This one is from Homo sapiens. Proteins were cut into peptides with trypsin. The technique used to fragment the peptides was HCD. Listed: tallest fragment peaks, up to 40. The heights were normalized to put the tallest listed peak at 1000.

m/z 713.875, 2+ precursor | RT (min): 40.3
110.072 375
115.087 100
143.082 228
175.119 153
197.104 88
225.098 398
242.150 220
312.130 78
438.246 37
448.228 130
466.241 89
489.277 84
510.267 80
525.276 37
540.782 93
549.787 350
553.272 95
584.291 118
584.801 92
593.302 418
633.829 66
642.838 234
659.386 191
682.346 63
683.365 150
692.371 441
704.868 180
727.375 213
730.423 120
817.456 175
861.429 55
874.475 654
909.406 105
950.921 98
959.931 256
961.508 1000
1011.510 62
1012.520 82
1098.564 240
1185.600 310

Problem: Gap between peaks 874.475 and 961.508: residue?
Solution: The gap comes to 87.033. The residue that fits is serine (S), residue mass 87.032.

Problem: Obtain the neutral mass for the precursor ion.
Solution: Multiplying (m/z − 1.00728) by 2 gives a neutral mass of 1425.735 Da.

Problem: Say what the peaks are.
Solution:
- Imm-H, 110.072
- a1, 115.087
- b1, 143.082
- y1, 175.119
- int SH-CO, 197.104
- int SH, 225.098
- b2, 242.150
- int SHS, 312.130
- a4, 438.246
- b4-H2O, 448.228
- b4, 466.241
- y4, 489.277
- a5, 525.276
- y11-H2O^2, 540.782
- y11^2, 549.787
- b5, 553.272
- y12-H2O^2, 584.291
- y12^2, 593.302
- y13-H2O^2, 633.829
- y13^2, 642.838
- y6, 659.386
- p-H2O^2, 704.868
- y7, 730.423
- y8, 817.456
- y9, 874.475
- y10, 961.508
- y11, 1098.564
- y12, 1185.600

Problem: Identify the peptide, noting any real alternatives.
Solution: {"[+43.0058]-VVSHSGSAGLSQVR": 0.99}

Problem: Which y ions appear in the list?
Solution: y1, y4, y6, y7, y8, y9, y10, y11, y12 and y13.

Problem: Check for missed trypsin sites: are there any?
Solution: None were missed.

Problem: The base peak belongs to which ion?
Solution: m/z 961.508: y10, the last 10 residues (SGSAGLSQVR), charge 1+.